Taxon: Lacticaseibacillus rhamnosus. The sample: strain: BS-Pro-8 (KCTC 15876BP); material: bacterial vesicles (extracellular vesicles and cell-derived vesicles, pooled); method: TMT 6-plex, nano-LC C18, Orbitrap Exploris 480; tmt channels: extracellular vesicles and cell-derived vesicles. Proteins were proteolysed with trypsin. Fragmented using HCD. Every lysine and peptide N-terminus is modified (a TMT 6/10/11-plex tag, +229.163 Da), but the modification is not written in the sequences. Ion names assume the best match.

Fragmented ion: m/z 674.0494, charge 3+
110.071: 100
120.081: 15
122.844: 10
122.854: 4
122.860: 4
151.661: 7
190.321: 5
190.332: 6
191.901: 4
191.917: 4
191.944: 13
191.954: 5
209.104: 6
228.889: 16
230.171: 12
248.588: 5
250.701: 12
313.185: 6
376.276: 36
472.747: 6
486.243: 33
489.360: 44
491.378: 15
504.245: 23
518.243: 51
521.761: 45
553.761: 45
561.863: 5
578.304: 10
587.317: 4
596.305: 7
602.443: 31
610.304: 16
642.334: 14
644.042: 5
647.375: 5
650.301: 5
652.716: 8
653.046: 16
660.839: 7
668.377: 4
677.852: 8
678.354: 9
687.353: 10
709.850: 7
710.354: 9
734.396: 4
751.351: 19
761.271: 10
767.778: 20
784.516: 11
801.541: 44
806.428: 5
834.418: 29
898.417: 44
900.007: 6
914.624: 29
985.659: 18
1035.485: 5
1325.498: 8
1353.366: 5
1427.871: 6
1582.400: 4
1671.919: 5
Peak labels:
y1 376.276
y2 489.360
y3 602.443
y5 801.541
y6 914.624
y7 985.659
y8^2+ 561.863
b4 650.301
b5 751.351
b6 898.417
b7 1035.485
b7^2+ 518.243
b8^2+ 553.761
b9^2+ 610.304
b11^2+ 709.850
y5-NH3 784.516
b5-CH4SO 687.353
b6-CH4SO 834.418
precursor-CH4SO^3+ 652.716
precursor-NH3^3+ 668.377
int. HA 209.104
int. ALQ 313.185
H immonium 110.071
F immonium 120.081
cleaved tag 230.171
precursor-CH4SO^3+ iso1 653.046
b11^2+ iso1 710.354
Best hit: M[+15.9949]GSETFHALQALLK
ID confidence: very strong
Modified residues: oxidation on M1
Molecular formula: C85[13C]8H152N20[15N]2O25S
Theoretical neutral mass: 2019.1229 Da
Mass error: +1.7 ppm
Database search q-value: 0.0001
Protein: Enolase (eno, A0A171JAF8)
Position in protein: 181-194
Neutral mass: 2019.126 Da